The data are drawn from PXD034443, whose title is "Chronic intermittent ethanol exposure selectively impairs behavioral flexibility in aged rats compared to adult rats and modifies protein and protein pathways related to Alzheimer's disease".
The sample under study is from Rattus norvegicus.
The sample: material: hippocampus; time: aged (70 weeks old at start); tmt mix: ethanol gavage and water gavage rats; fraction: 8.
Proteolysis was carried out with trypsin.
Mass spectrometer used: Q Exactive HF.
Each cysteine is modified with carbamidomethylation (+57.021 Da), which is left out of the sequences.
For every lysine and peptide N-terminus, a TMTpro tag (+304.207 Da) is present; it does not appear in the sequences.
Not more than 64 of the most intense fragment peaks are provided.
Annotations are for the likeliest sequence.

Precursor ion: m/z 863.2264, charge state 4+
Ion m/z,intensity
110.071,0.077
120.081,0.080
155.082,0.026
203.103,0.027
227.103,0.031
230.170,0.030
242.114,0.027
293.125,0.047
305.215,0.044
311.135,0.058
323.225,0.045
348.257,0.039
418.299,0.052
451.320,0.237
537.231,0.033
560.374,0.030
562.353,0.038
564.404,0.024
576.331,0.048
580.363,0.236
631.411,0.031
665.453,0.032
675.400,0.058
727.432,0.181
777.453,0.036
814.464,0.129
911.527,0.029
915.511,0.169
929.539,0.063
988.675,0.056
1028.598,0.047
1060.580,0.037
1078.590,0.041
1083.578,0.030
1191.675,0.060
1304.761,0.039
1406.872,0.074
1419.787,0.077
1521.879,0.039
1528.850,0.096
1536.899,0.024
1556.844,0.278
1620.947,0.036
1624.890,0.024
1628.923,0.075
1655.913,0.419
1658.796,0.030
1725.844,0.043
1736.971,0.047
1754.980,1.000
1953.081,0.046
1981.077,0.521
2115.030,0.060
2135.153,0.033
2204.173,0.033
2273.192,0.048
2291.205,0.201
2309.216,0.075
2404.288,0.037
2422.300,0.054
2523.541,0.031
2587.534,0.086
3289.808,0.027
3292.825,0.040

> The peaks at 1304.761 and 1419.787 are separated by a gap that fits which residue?
gap=115.026; residue=aspartate (D); residue mass=115.027

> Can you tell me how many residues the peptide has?
A total of 28 residues.

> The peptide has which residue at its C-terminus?
Lysine [K].

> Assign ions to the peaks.
451.32 y(1)+ +K | 580.36 y(2)+ +E | 727.43 y(3)+ +F | 814.46 y(4)+ +S | 915.51 y(5)+ +T | 1028.60 y(6)+ +L | 560.37 b(3)+ +AAL | 631.41 b(4)+ +A | 1078.59 b(9)+ | 1191.68 b(10)+ +I | 1304.76 b(11)+ +I | 1419.79 b(12)+ +D | 1556.84 b(13)+ +H | 1655.91 b(14)+ +V | 1754.98 b(15)+ +V | 1981.08 b(17)+ +PE | 2135.15 b(19)+ +PG | 2309.22 b(21)+ +SS | 2422.30 b(22)+ +L | 562.35 y(2)-H2O+ | 929.54 b(8)-H2O+ | 1060.58 b(9)-H2O+ | 1736.97 b(15)-H2O+ | 2204.17 b(20)-H2O+ | 2291.21 b(21)-H2O+ | 2404.29 b(22)-H2O+ | 348.26 a(1)+ | 1528.85 a(13)+ | 1953.08 a(17)+ | 155.08 internal PG | 203.10 internal TT | 227.10 internal PE | 242.11 internal PGS | 110.07 imm(H) | 120.08 imm(F) | 305.22 whole tag

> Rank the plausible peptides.
AALAGGTTMIIDHVVPEPGSSLLTSFEK 99%

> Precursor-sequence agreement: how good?
Taking 863.2266 as the calculated m/z, the error equals -0.2 ppm.

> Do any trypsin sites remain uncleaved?
Zero.

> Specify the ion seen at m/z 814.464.
That peak, m/z 814.464, is y(4)+: the last 4 residues (SFEK), charge 1+.